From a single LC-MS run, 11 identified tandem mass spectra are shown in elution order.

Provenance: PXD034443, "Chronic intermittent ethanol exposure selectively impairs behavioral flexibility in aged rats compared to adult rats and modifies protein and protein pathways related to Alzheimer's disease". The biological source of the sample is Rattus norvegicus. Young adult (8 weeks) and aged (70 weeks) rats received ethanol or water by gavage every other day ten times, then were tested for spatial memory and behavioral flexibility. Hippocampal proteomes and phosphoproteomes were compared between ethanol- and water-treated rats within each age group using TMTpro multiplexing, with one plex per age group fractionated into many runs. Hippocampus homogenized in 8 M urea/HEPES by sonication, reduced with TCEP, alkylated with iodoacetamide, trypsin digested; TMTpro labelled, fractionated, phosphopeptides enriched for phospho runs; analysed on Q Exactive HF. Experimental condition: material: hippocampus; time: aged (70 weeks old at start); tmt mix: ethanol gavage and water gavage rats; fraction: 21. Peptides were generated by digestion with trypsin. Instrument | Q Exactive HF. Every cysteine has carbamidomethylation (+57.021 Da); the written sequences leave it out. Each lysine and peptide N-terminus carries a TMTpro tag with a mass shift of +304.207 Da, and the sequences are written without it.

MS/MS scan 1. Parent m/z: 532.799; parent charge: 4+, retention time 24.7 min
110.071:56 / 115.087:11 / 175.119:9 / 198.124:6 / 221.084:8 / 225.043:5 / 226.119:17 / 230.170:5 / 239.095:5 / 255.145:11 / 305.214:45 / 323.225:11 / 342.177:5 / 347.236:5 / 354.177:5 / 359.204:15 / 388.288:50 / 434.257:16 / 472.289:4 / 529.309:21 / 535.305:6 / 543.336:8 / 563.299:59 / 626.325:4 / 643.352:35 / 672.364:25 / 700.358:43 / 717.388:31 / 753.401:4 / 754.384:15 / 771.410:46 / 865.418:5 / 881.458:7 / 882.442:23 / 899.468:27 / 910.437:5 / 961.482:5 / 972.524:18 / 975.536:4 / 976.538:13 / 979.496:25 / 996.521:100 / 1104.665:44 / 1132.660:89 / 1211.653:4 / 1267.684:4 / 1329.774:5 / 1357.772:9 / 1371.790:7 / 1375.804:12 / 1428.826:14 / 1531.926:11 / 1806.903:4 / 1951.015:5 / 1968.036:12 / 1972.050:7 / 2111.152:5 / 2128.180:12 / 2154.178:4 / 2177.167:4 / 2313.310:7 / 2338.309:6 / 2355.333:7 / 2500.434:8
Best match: EEHKPQQNGISPR
Assignment confidence: very strong
Marked peaks:
110.071	imm(H)
175.119	y1+
198.124	internal PQ-CO
226.119	internal PQ
255.145	y2-NH3+
305.214	cleaved tag
342.177	y3-NH3+
354.177	internal PQQ
359.204	y3+
434.257	b1+
472.289	y4+
529.309	y5+
535.305	a2+
563.299	b2+
626.325	y6-NH3+
643.352	y6+
672.364	a3+
700.358	b3+
753.401	y7-H2O+
754.384	y7-NH3+
771.410	y7+
881.458	y8-H2O+
882.442	y8-NH3+
899.468	y8+
979.496	y9-NH3+
996.521	y9+
1104.665	a4+
1132.660	b4+
1329.774	a6+
1357.772	b6+
1428.826	y10+
2128.180	precursor+

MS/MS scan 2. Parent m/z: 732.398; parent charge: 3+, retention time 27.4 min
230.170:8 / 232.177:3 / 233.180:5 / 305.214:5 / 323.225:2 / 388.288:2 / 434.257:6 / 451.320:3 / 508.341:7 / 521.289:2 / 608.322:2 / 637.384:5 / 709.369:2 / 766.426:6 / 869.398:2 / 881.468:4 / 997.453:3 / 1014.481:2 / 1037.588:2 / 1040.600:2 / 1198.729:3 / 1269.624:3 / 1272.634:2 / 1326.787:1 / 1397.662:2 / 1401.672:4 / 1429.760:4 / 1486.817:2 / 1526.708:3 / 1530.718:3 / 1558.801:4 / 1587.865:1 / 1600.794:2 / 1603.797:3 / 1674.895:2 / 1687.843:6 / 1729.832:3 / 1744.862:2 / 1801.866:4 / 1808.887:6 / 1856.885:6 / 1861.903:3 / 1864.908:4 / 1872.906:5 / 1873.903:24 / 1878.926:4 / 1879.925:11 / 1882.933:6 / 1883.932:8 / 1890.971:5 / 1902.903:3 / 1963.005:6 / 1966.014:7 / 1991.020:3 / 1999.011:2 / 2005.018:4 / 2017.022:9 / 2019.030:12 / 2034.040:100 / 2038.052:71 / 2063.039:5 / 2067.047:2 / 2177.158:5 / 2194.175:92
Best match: ESSTCQKEEGK
Assignment confidence: strong
Marked peaks:
305.214	cleaved tag
434.257	b1+
451.320	y1+
508.341	y2+
521.289	b2+
608.322	b3+
637.384	y3+
709.369	b4+
766.426	y4+
869.398	b5+
881.468	y10++
997.453	b6+
1198.729	y5+
1326.787	y6+
1429.760	b7+
1486.817	y7+
1558.801	b8+
1587.865	y8+
1674.895	y9+
1687.843	b9+
1744.862	b10+

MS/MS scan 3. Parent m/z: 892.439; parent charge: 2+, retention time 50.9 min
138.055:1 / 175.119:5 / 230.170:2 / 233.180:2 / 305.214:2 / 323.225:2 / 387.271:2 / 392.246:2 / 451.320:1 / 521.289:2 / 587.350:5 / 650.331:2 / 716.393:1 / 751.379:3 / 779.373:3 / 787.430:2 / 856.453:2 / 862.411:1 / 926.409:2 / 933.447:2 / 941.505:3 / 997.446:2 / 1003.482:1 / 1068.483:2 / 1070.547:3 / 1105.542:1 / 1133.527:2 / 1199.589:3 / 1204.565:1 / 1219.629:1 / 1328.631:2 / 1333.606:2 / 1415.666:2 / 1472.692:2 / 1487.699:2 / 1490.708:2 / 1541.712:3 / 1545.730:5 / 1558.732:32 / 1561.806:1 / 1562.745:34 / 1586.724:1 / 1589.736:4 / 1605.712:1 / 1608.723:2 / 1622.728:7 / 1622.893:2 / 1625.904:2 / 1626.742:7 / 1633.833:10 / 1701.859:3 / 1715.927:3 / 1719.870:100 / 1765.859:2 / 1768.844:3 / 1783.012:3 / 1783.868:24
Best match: SEEEM[Oxidation]AAEAEVLR
Assignment confidence: strong
Marked peaks:
175.119	y1+
305.214	cleaved tag
387.271	y3+
392.246	b1+
521.289	b2+
587.350	y5+
650.331	b3+
716.393	y6+
751.379	a4+
779.373	b4+
787.430	y7+
862.411	b5-CH4SO+
926.409	b5+
933.447	b6-CH4SO+
941.505	y9-CH4SO+
997.446	b6+
1068.483	b7+
1070.547	y10-CH4SO+
1133.527	b8-CH4SO+
1199.589	y11-CH4SO+
1204.565	b9-CH4SO+
1328.631	y12-CH4SO+
1333.606	b10-CH4SO+
1783.868	precursor+

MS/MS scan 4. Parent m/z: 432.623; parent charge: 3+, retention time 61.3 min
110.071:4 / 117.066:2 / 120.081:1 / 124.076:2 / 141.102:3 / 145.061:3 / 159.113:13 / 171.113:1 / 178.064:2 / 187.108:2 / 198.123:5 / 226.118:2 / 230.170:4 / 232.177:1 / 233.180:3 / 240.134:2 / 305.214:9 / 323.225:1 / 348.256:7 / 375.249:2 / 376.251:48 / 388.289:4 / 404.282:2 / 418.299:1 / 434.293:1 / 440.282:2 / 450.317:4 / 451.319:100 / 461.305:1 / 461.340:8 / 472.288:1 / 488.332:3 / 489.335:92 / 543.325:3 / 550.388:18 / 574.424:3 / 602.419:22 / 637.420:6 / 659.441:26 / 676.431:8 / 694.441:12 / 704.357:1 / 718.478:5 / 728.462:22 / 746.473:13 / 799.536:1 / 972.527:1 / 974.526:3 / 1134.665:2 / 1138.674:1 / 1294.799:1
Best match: ALLGSVK
Assignment confidence: very strong
Marked peaks:
117.066	internal GS-CO
145.061	internal GS
159.113	internal SV-CO
171.113	internal LG
187.108	internal SV
305.214	cleaved tag
348.256	a1+
376.251	b1+
434.293	y1-NH3+
451.319	y1+
461.340	a2+
489.335	b2+
550.388	y2+
574.424	a3+
602.419	b3+
637.420	y3+
659.441	b4+
676.431	y4-H2O+
694.441	y4+
718.478	a5+
728.462	b5-H2O+
746.473	b5+

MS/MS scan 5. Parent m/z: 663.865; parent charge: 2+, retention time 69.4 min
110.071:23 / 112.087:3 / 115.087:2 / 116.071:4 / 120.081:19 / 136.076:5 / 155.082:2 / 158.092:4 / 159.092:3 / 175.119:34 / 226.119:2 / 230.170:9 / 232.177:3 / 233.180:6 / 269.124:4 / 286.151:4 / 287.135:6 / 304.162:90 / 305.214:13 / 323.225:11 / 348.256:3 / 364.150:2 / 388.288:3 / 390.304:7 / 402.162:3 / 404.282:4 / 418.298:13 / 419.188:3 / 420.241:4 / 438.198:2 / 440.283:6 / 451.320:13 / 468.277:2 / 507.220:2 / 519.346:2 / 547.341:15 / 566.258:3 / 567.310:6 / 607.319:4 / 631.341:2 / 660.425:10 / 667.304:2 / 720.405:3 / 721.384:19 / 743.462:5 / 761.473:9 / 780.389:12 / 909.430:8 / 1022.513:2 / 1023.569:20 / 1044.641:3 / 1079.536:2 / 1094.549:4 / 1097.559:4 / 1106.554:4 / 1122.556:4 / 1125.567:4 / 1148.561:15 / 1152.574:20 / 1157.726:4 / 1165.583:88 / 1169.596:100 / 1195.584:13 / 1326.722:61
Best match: IELTFDER
Assignment confidence: very strong
Marked peaks:
112.087	imm(R-NH3)
120.081	imm(F)
158.092	y1-NH3+
175.119	y1+
286.151	y2-H2O+
287.135	y2-NH3+
304.162	y2+
305.214	cleaved tag
364.150	internal TFD
390.304	a1+
402.162	y3-NH3+
418.298	b1+
419.188	y3+
519.346	a2+
547.341	b2+
566.258	y4+
660.425	b3+
667.304	y5+
743.462	b4-H2O+
761.473	b4+
780.389	y6+
909.430	y7+
1023.569	b6+
1326.722	precursor+

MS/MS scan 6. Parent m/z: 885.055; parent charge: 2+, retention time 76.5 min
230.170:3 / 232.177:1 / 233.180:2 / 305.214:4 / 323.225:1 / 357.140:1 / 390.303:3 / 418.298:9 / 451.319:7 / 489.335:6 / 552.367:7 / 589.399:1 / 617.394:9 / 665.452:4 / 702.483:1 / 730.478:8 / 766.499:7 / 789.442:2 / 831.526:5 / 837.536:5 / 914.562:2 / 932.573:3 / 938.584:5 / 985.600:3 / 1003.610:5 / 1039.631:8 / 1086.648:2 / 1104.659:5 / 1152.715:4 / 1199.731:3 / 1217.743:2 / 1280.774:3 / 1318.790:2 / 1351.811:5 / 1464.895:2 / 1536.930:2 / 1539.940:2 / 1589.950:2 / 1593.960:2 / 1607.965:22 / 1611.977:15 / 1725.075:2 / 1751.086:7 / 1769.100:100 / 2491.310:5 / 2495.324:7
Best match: LAQLTTATLTK
Assignment confidence: very strong
Marked peaks:
305.214	cleaved tag
390.303	a1+
418.298	b1+
451.319	y1+
489.335	b2+
552.367	y2+
589.399	a3+
617.394	b3+
665.452	y3+
702.483	a4+
730.478	b4+
766.499	y4+
831.526	b5+
837.536	y5+
914.562	b6-H2O+
932.573	b6+
938.584	y6+
985.600	b7-H2O+
1003.610	b7+
1039.631	y7+
1086.648	b8-H2O+
1104.659	b8+
1152.715	y8+
1199.731	b9-H2O+
1217.743	b9+
1280.774	y9+
1318.790	b10+
1351.811	y10+
1769.100	precursor+

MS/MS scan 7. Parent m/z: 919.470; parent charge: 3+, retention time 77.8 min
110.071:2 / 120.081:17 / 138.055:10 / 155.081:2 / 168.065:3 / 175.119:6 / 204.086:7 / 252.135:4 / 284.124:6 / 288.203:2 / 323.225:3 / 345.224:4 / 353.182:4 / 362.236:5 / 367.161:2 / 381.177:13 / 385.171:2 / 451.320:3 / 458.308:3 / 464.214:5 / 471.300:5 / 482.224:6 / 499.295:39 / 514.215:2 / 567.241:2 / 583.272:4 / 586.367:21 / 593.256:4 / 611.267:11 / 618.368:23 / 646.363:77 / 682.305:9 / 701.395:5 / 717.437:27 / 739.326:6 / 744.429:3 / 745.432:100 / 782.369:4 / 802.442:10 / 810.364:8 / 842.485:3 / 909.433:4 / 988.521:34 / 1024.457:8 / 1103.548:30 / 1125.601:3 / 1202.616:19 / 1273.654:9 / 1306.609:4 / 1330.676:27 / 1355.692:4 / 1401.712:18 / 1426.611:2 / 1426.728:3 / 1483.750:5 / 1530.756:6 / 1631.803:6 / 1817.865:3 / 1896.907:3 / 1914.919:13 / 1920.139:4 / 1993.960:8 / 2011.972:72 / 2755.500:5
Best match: GHFVPPGETEAGAVDWTDQLGLR
Assignment confidence: very strong
Marked peaks:
110.071	imm(H)
120.081	imm(F)
155.081	internal PG
175.119	y1+
252.135	internal PPG
284.124	internal PGE
288.203	y2+
345.224	y3+
362.236	b1+
381.177	internal PPGE
385.171	internal PGET
458.308	y4+
471.300	a2+
482.224	internal PPGET
499.295	b2+
514.215	internal PGETE
586.367	y5+
611.267	internal PPGETE
618.368	a3+
646.363	b3+
701.395	y6+
717.437	a4+
745.432	b4+
802.442	y7+
842.485	b5+
909.433	y17++
988.521	y8+
1103.548	y9+
1125.601	b8+
1202.616	y10+
1273.654	y11+
1330.676	y12+
1355.692	b10+
1401.712	y13+
1426.728	b11+
1483.750	b12+
1530.756	y14+
1631.803	y15+
1817.865	y17+
1896.907	y18-H2O+
1914.919	y18+
1993.960	y19-H2O+
2011.972	y19+

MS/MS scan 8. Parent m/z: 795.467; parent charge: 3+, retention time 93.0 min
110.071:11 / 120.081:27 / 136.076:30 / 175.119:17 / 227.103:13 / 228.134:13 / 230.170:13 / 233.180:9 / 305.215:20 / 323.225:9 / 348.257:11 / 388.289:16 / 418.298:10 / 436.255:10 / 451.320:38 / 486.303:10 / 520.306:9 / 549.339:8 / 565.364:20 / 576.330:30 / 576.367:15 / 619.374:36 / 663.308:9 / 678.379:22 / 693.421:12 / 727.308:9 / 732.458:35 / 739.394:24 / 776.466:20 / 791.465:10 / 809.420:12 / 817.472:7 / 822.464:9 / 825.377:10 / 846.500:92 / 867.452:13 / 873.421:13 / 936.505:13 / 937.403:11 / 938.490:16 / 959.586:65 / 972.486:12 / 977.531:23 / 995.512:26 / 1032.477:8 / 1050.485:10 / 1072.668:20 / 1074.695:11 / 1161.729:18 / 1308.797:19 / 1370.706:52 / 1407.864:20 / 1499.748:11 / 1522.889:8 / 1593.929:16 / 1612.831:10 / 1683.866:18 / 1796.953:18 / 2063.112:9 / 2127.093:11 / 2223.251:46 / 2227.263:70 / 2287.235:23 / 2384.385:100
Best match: MIELADVFSGVKPLTR
Assignment confidence: very strong
Marked peaks:
120.081	imm(F)
175.119	y1+
305.215	cleaved tag
436.255	b1+
486.303	y4+
549.339	b2+
678.379	b3+
791.465	b4+
977.531	b6+
1074.695	y7+
1161.729	y8+
1308.797	y9+
1407.864	y10+
1522.889	y11+
1593.929	y12+
2384.385	precursor+
Probable co-eluting peptide: QSVLNIIMNMNEQNK [z=3] - y1+ 451.320, b2+ 520.306, y2+ 565.364, b3+ 619.374, y3+ 693.421, b4+ 732.458, y4+ 822.464, b5+ 846.500, y5+ 936.505, b6+ 959.586, b7+ 1072.668

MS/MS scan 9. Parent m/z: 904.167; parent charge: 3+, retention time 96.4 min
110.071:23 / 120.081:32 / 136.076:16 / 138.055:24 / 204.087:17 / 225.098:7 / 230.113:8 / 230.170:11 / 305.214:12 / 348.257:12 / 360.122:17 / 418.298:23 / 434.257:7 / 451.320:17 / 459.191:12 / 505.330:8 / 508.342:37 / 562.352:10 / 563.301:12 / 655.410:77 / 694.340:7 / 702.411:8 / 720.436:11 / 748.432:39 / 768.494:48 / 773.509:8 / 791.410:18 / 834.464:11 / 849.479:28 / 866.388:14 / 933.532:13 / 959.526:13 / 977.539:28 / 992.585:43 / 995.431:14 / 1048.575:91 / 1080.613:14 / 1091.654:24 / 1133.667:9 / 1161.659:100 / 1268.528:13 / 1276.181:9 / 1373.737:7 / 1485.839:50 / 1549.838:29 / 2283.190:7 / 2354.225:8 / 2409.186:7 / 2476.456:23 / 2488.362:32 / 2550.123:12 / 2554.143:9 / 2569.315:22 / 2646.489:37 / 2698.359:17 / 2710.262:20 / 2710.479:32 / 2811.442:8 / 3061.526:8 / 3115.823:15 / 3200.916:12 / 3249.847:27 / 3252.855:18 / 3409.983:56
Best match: ISGWTQALPDM[Oxidation]VVSHLFGK
Assignment confidence: very strong
Marked peaks:
110.071	imm(H)
120.081	imm(F)
225.098	internal SH
230.113	internal TQ
305.214	cleaved tag
360.122	internal PDM[Oxidation]
418.298	b1+
451.320	y1+
459.191	internal PDM[Oxidation]V
505.330	b2+
508.342	y2+
562.352	b3+
655.410	y3+
720.436	a4+
748.432	b4+
768.494	y4+
849.479	b5+
959.526	b6-H2O+
977.539	b6+
992.585	y6+
1048.575	b7+
1091.654	y7+
1133.667	a8+
1161.659	b8+
1373.737	b10+
1485.839	y11-CH4SO+
1549.838	y11+
2710.479	precursor+

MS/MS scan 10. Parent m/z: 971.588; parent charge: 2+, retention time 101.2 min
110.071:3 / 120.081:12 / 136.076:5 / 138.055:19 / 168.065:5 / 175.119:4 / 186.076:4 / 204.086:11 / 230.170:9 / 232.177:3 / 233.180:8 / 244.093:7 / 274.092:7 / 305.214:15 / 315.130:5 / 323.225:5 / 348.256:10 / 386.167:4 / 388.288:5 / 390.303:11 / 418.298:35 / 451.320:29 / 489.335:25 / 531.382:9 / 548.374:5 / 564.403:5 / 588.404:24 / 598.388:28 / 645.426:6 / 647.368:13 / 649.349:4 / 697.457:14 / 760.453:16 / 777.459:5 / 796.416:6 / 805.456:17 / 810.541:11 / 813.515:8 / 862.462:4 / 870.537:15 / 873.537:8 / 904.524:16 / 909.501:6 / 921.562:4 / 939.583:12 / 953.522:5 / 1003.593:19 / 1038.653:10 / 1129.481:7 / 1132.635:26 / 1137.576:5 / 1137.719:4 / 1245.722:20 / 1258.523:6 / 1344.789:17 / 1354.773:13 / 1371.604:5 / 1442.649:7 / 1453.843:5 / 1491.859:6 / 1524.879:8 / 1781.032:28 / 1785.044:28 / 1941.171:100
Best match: LAVGCVVELVFK
Assignment confidence: very strong
Marked peaks:
120.081	imm(F)
305.214	cleaved tag
390.303	a1+
418.298	b1+
451.320	y1+
489.335	b2+
588.404	b3+
598.388	y2+
645.426	b4+
697.457	y3+
777.459	a5+
805.456	b5+
810.541	y4+
904.524	b6+
939.583	y5+
1003.593	b7+
1038.653	y6+
1132.635	b8+
1137.719	y7+
1245.722	b9+
1344.789	b10+
1354.773	y9+
1453.843	y10+
1491.859	b11+
1524.879	y11+

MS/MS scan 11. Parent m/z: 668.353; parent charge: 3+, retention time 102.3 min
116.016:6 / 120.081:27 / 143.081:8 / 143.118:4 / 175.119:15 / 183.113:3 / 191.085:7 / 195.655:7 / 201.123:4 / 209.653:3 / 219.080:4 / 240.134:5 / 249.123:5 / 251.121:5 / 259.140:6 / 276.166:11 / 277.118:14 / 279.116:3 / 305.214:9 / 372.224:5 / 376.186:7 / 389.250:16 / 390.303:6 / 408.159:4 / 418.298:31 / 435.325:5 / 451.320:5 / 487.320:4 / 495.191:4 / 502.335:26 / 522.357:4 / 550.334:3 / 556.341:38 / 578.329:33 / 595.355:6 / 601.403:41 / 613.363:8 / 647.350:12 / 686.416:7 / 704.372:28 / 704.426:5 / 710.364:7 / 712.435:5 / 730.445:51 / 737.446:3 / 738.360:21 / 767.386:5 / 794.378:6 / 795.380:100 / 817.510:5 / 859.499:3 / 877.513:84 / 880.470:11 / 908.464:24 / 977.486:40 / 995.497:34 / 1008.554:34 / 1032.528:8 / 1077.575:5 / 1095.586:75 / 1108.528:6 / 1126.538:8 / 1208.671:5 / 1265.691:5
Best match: LCCGLSMFEVILTR
Assignment confidence: very strong
Marked peaks:
120.081	imm(F)
175.119	y1+
183.113	internal LS-H2O
191.085	internal SM-CO
201.123	internal LS
219.080	internal SM
249.123	internal FE-CO
251.121	internal MF-CO
259.140	y2-NH3+
276.166	y2+
277.118	internal FE
279.116	internal MF
305.214	cleaved tag
372.224	y3-NH3+
376.186	internal FEV
389.250	y3+
390.303	a1+
408.159	internal MFE
418.298	b1+
495.191	internal SMFE
502.335	y4+
550.334	a2+
578.329	b2+
601.403	y5+
710.364	a3+
712.435	y6-H2O+
730.445	y6+
738.360	b3+
767.386	a4+
795.380	b4+
859.499	y7-H2O+
877.513	y7+
880.470	a5+
908.464	b5+
977.486	b6-H2O+
995.497	b6+
1008.554	y8+
1077.575	y9-H2O+
1095.586	y9+
1108.528	b7-H2O+
1126.538	b7+
1208.671	y10+
1265.691	y11+